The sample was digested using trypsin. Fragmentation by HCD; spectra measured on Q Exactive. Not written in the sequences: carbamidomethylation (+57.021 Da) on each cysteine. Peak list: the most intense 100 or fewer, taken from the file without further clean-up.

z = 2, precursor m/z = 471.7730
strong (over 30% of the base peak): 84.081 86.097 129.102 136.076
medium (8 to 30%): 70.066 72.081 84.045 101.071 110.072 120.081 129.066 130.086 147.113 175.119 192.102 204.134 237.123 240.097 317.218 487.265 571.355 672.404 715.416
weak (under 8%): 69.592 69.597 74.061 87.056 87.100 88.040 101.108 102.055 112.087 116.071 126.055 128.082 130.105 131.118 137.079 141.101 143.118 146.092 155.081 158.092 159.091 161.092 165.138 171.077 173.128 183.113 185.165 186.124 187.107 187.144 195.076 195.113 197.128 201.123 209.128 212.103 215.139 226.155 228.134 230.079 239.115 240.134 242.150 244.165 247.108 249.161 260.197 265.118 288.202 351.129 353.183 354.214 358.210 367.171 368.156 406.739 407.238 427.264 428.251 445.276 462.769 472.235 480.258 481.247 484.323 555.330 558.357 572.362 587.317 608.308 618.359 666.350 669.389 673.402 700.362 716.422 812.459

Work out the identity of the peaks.
147.113 → y1
204.134 → y2
317.218 → y3
445.276 → y4
558.357 → y5
129.102 → y1-18
130.086 → y1-17
186.124 → y2-18
187.107 → y2-17
427.264 → y4-18
428.251 → y4-17
669.389 → y6-17
239.115 → b2-18
240.097 → b2-17
367.171 → b3-18
368.156 → b3-17
480.258 → b4-18
608.308 → b5-18
101.071 → a1
462.769 → prec-18^2
84.045 → immonium Q-17
84.081 → immonium K-17
86.097 → immonium L/I
101.108 → immonium K
87.100 → immonium L/I+i
130.105 → y1-18+i

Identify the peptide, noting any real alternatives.
QQQLQLGK
How sure: almost certain